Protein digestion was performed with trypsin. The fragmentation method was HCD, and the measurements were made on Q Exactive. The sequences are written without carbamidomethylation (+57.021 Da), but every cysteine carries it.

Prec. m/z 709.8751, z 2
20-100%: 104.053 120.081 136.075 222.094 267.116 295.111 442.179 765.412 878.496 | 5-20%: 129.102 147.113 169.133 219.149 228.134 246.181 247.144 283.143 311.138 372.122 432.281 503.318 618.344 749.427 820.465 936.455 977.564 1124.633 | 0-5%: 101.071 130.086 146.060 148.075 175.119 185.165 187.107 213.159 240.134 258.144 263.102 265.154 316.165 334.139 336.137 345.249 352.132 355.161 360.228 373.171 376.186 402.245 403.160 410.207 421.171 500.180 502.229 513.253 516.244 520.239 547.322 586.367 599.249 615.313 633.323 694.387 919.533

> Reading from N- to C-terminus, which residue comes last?
Lysine [K].

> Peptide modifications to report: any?
No reportable modification.

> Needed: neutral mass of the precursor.
Using (m/z − 1.00728) × 2, the mass is 1417.736 Da.

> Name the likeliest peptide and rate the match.
MYFVIFDASVVK - secure, 99%

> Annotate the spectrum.
267.116 (a2+), 295.111 (b2+), 120.081 (Imm-F), 442.179 (b3+), 878.496 (y8+), 765.412 (y7+), 104.053 (Imm-M), 136.075 (Imm-Y), 219.149 (internal FV-CO), 1124.633 (y10+), 977.564 (y9+), 247.144 (internal FV), 503.318 (y5+), 129.102 (y1-H2O+), 311.138 (internal YF), 246.181 (y2+), 618.344 (y6+), 147.113 (y1+), 432.281 (y4+), 283.143 (internal YF-CO), 410.207 (internal YFV), 376.186 (internal IFD), 130.086 (y1-NH3+), 345.249 (y3+), 360.228 (internal FVI), 185.165 (internal VI-CO), 334.139 (internal FDA), 240.134 (internal ASV-H2O), 187.107 (internal SV), 258.144 (internal ASV), 373.171 (internal DASV), 263.102 (internal FD), 213.159 (internal VI), 421.171 (internal FDAS)